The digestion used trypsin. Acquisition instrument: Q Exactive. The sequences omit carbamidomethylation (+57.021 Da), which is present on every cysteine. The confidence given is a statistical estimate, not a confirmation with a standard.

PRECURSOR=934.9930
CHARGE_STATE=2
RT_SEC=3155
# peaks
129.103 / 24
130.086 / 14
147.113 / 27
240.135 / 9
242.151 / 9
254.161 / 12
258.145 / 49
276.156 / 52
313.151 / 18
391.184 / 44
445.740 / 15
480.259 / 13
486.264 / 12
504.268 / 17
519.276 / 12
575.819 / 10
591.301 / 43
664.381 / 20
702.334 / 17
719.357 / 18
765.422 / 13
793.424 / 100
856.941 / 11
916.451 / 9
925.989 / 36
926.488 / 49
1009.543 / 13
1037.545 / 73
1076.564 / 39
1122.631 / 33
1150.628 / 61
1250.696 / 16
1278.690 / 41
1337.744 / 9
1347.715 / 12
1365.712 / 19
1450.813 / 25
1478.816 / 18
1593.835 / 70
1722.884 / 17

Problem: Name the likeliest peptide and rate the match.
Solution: RPPEALEPFIQSLDEK
Probability correct: 99%
Other contenders: none

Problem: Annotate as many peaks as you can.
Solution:
| m/z | ion |
|---|---|
| 129.103 | y1-H2O |
| 130.086 | y1-NH3 |
| 147.113 | y1 |
| 242.151 | IQ internal |
| 254.161 | b2 |
| 258.145 | y2-H2O |
| 276.156 | y2 |
| 391.184 | y3 |
| 445.740 | b8++ |
| 480.259 | b4 |
| 504.268 | y4 |
| 519.276 | b9++ |
| 575.819 | b10++ |
| 591.301 | y5 |
| 664.381 | b6 |
| 702.334 | y6-NH3 |
| 719.357 | y6 |
| 793.424 | b7 |
| 856.941 | y15++ |
| 925.989 | parent-H2O++ |
| 926.488 | parent-NH3++ |
| 1009.543 | a9 |
| 1037.545 | b9 |
| 1076.564 | y9 |
| 1122.631 | a10 |
| 1150.628 | b10 |
| 1250.696 | a11 |
| 1278.690 | b11 |
| 1347.715 | b12-H2O |
| 1365.712 | b12 |
| 1450.813 | a13 |
| 1478.816 | b13 |
| 1593.835 | b14 |
| 1722.884 | b15 |

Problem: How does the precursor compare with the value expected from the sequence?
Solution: Theoretical m/z 934.9913; mass error +1.9 ppm.

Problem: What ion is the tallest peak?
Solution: It is b7 at m/z 793.424: the first 7 residues (RPPEALE), charge 1+.